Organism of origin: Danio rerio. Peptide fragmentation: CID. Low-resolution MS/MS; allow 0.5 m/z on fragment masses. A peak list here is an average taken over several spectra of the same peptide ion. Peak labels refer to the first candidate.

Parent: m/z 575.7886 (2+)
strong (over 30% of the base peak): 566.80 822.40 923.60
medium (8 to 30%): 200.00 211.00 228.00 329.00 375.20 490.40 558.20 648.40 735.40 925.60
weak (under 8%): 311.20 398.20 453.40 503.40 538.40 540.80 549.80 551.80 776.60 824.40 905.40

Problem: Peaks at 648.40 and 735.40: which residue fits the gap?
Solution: The difference is 87.00, which corresponds to serine (S), residue mass 87.03.

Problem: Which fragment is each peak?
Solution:
- a_2, 200.00
- b_2-NH3, 211.00
- b_2, 228.00
- b_3-H2O, 311.20
- b_3, 329.00
- y_3, 375.20
- b_4-H2O, 398.20
- y_9-H2O^2, 453.40
- y_4, 490.40
- b_5, 503.40
- p-H2O^2, 566.80
- y_6, 648.40
- y_7, 735.40
- b_8, 776.60
- y_8, 822.40
- y_9-H2O, 905.40
- y_9, 923.60

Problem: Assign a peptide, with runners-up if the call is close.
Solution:
#1 NLTSSASDSLR (prob. 0.99)

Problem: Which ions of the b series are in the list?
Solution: b2, b3, b5 and b8.

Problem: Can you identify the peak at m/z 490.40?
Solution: Peak m/z 490.40 -> y_4: the last 4 residues (DSLR), charge 1+.

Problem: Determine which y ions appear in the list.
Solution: y3, y4, y6, y7, y8 and y9.